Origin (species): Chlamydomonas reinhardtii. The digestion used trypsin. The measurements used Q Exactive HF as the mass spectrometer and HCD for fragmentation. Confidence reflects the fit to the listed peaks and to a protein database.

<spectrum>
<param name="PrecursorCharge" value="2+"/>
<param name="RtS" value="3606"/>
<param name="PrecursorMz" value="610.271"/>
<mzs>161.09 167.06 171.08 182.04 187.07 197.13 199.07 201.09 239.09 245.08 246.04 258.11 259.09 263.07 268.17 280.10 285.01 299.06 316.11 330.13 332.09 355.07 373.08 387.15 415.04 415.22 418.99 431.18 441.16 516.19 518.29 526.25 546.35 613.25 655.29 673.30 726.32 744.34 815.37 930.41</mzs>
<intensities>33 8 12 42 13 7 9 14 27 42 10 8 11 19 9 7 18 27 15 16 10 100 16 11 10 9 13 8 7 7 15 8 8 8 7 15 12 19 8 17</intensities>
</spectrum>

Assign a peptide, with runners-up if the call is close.
LTAEEEAADEAA
Est. probability: 99%
Lower-ranked matches: -

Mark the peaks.
y(2) at 161.09 | b(7) at 744.34 | b(9) at 930.41 | int. AEE at 330.13 | int. ADE at 316.11 | b(6) at 673.30 | b(7)-18 at 726.32 | y(4)-18 at 387.15 | b(4) at 415.22 | b(3)-18 at 268.17 | int. AAD at 258.11 | b(5)-18 at 526.25 | int. TAEE at 431.18 | b(8) at 815.37 | b(6)-18 at 655.29 | b(2)-18 at 197.13

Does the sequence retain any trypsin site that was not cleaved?
None were missed.

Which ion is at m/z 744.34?
mz=744.34; ion=b(7); description=the first 7 residues (LTAEEEA), charge 1+

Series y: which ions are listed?
y2.

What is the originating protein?
MEKHLA domain-containing protein (CHLRE_17g721650v5, A0A2K3CQC0), residues 771 to 782.